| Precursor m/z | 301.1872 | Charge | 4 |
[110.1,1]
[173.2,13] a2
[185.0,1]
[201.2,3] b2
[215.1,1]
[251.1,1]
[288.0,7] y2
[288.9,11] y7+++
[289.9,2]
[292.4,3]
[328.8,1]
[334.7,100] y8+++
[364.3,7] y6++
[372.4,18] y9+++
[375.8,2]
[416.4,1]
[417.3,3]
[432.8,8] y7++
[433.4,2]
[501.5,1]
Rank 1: SIHHARVLIR
Match confidence: 99%
Modified residues: none
Calculated mass: 1200.7204 Da
Precursor mass error: -0.6 ppm
Explained intensity: 89%
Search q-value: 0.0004
Measured neutral mass: 1200.720 Da
Residues the ladder does not order: A5-L8, I9-R10

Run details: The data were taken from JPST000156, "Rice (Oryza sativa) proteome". The sample originates from Oryza sativa. Recorded for this sample: material: undifferentiated cultured cells; extract: tryptic digest. The digesting enzyme was trypsin. Mass spectrometer used: LTQ Orbitrap. Low-resolution MS/MS; allow 0.5 m/z on fragment masses.